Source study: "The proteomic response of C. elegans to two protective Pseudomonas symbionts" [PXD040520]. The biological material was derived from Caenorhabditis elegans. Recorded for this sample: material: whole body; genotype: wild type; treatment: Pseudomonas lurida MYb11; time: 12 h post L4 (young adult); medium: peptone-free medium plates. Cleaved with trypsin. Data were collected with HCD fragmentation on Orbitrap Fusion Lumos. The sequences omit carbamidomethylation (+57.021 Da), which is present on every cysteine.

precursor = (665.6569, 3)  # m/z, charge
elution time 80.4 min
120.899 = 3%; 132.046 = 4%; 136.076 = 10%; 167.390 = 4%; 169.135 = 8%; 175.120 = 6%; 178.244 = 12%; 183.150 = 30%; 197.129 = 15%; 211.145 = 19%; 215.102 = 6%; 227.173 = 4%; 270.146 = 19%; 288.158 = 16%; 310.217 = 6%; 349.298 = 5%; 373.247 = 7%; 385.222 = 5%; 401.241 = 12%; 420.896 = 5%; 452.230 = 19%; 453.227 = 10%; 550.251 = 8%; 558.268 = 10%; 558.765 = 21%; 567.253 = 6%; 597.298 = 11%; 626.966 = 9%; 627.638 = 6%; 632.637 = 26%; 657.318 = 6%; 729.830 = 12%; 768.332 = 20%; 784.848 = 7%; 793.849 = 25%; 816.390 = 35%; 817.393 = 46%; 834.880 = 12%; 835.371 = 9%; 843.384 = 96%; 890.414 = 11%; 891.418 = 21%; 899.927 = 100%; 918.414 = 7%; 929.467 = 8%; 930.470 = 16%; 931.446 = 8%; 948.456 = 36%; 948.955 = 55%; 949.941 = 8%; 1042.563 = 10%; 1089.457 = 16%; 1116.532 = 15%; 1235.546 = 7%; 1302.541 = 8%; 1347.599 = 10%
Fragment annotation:
| m/z | ion |
|---|---|
| 175.120 | y1 +R |
| 452.230 | y3 +YN |
| 567.253 | y4 +D |
| 768.332 | y6 +SN |
| 1089.457 | y9 +GTY |
| 793.849 | y13 2+ |
| 843.384 | y14 2+ +V |
| 899.927 | y15 2+ +L |
| 948.456 | y16 2+ +P |
| 632.637 | y16 3+ |
| 197.129 | b2 +VP |
| 310.217 | b3 +L |
| 784.848 | y13-H2O 2+ |
| 834.880 | y14-NH3 2+ |
| 891.418 | y15-NH3 2+ |
| 169.135 | a2 |
| 183.150 | PL-CO internal |
| 211.145 | PL internal |
| 385.222 | VER internal |
| 136.076 | imm. Y |
| 948.955 | y16 2+ M+1 |
Peptide matches:
  VPLVERPDGTYSNDYNR (near certain)
Elemental formula: C86H131N25O30 | Error: -0.2 ppm | Share of listed intensity explained: 58% | Bonds covered: 9 of 16 | Taxon: Caenorhabditis elegans